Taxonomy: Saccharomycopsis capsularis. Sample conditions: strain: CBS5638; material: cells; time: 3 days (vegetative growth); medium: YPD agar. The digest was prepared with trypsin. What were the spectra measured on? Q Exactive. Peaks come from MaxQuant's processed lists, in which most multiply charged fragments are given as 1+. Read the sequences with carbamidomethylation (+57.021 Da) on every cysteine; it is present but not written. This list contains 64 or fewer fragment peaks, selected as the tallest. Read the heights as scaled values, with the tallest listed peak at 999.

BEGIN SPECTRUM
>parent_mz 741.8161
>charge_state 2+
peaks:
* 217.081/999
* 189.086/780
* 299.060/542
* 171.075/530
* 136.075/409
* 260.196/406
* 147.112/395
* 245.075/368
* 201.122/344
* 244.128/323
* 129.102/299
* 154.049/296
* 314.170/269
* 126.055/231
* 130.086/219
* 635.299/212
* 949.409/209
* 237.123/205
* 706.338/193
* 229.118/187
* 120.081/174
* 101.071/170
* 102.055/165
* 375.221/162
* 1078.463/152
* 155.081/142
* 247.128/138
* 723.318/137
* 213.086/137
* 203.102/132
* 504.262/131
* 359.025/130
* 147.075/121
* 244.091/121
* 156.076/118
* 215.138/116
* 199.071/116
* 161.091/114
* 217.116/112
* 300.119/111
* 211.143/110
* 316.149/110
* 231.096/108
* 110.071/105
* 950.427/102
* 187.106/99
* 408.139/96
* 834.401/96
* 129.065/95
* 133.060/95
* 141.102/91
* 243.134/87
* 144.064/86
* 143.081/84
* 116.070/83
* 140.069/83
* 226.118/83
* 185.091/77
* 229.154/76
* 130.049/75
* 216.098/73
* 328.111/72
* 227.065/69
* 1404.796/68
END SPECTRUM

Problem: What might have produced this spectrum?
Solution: SESTEDQAMEDIK
Reliability: 0.99

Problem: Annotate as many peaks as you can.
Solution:
  217.081 b2
  189.086 a2
  260.196 y2
  147.112 y1
  129.102 y1-18
  130.086 y1-17
  635.299 y5
  949.409 y8
  706.338 y6
  101.071 imm(Q)
  102.055 imm(E)
  375.221 y3
  1078.463 y9
  504.262 y4
  199.071 b2-18
  834.401 y7

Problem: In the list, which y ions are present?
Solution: y1, y2, y3, y4, y5, y6, y7, y8 and y9.

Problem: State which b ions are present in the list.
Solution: b2.